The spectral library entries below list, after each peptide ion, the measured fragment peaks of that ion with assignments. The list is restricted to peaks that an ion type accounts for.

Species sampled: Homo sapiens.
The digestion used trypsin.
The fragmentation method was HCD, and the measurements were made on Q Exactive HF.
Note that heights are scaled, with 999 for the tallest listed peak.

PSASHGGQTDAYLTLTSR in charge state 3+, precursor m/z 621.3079
• 577.332 999 y5
• 136.076 655 Y immonium
• 690.417 625 y6
• 469.705 460 b10^2
• 476.284 304 y4
• 1009.437 300 b11
• 853.483 293 y7
• 284.161 287 int. LTS-H2O
• 175.120 245 y1
• 363.200 211 y3
• 924.522 168 y8
• 189.087 163 int. TS
• 938.401 153 b10
• 187.145 145 int. LT-CO
• 1172.502 123 b12
• 505.225 116 b11^2
• 171.077 114 int. TS-H2O
• 480.221 105 b5
• 215.140 104 int. LT
• 161.093 100 int. TS-CO
• 460.698 95 b10-H2O^2
• 722.325 95 b8
• 185.093 89 b2
• 256.130 89 b3
• 346.175 88 y3-NH3
• 1039.545 82 y9
• 157.097 76 a2
• 197.129 75 int. LT-H2O
• 302.172 72 int. LTS
• 158.093 72 y1-NH3
• 361.667 67 b8^2
• 672.404 66 y6-H2O
• 217.083 64 int. TD
• 167.082 63 b2-H2O
• 238.120 62 b3-H2O
• 559.318 57 y5-H2O
• 992.419 55 b11-NH3
• 245.126 55 y2-NH3
• 496.213 54 b11-H2O^2
• 403.185 49 b9-H2O^2
• 262.152 49 y2
• 760.380 48 y14^2
Certainty: 99%

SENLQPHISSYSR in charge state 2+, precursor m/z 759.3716
• 946.474 999 y8
• 175.119 601 y1
• 136.076 571 Y immonium
• 331.123 367 b3
• 217.081 311 b2
• 599.277 255 y5
• 245.128 196 y2-NH3
• 712.360 174 y6
• 158.092 173 y1-NH3
• 444.212 172 b4
• 189.087 114 a2
• 416.212 103 y7-H2O^2
• 849.426 100 y7
Certainty: 99%